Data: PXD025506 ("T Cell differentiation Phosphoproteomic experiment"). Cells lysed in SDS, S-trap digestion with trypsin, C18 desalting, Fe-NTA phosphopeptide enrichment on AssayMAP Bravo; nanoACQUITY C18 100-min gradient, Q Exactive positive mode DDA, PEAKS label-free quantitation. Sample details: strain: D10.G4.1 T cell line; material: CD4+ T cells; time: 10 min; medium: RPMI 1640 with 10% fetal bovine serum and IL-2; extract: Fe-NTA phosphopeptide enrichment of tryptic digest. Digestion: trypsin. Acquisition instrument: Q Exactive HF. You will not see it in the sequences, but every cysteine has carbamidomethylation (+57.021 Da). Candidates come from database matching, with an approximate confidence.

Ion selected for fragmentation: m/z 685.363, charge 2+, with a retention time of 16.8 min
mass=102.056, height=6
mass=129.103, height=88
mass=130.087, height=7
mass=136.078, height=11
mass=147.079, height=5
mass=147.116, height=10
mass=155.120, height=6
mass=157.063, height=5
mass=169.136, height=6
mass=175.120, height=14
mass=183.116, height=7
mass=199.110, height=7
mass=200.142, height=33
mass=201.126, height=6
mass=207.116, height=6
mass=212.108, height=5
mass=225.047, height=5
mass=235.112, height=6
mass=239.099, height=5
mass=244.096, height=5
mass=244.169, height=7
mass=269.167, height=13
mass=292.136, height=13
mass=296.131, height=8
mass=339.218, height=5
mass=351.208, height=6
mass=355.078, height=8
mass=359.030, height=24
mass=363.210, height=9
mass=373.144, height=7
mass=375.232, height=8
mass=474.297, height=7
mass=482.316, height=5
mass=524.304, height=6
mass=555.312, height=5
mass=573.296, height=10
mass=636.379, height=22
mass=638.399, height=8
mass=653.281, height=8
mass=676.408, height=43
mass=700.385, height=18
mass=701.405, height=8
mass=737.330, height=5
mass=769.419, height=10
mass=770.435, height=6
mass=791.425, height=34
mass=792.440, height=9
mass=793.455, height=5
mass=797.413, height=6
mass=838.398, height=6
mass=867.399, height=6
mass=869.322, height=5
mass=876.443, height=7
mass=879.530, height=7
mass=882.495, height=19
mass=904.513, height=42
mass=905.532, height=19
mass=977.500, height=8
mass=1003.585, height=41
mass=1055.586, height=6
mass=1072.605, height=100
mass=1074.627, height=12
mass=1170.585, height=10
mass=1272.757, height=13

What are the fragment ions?
mz,ion
175.120,y1 +R
676.408,y6
791.425,y7 +D
904.513,y8 +I
1003.585,y9 +V
1170.585,y10 +S(ph)
200.142,b2 +AK
1072.605,y10-98
183.116,b2-17
269.167,b3-98
636.379,precursor-98^2+

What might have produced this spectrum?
{"AKS(ph)VIDTSTIVR": "99%"}